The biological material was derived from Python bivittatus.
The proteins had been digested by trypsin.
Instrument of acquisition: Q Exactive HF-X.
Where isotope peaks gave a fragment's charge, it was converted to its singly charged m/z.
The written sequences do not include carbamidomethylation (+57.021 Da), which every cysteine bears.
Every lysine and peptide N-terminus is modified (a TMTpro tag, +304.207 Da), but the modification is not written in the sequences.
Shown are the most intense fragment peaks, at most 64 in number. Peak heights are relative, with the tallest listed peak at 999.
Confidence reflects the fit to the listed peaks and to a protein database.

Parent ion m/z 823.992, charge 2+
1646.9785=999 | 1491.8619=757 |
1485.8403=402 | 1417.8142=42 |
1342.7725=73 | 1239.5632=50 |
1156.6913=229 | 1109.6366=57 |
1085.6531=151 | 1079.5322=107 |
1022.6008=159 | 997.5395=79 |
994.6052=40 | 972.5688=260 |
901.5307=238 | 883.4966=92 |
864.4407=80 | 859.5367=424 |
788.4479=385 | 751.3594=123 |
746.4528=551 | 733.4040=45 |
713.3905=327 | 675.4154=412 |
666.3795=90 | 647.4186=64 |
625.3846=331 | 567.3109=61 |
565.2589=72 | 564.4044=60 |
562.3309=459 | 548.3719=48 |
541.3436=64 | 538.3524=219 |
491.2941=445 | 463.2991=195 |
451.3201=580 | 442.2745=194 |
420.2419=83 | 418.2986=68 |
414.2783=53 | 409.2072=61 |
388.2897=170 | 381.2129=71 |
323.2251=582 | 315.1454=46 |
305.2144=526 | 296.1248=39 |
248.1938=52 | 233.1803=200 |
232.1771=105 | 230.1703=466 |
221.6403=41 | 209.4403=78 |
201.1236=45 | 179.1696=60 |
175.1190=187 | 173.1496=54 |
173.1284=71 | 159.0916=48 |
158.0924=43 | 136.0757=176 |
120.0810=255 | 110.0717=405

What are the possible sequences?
{"WALALYSSK": "99%"}

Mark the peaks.
- prec, 1646.9785
- y1, 451.3201
- b4, 746.4528
- tag ion, 305.2144
- b2, 562.3309
- b1, 491.2941
- b5, 859.5367
- b3, 675.4154
- y4, 788.4479
- y3, 625.3846
- y6, 972.5688
- y5, 901.5307
- y8, 1156.6913
- y2, 538.3524
- a1, 463.2991
- immonium Y, 136.0757
- b6, 1022.6008
- y7, 1085.6531
- a3, 647.4186
- b7, 1109.6366
- immonium W, 159.0916
- a6, 994.6052

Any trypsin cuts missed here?
There are none.

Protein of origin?
Dehydrogenase/reductase SDR family member 1 (DHRS1, A0A9F5J3D4), residues 307 to 315.

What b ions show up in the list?
b1, b2, b3, b4, b5, b6 and b7.

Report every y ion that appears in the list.
y1, y2, y3, y4, y5, y6, y7 and y8.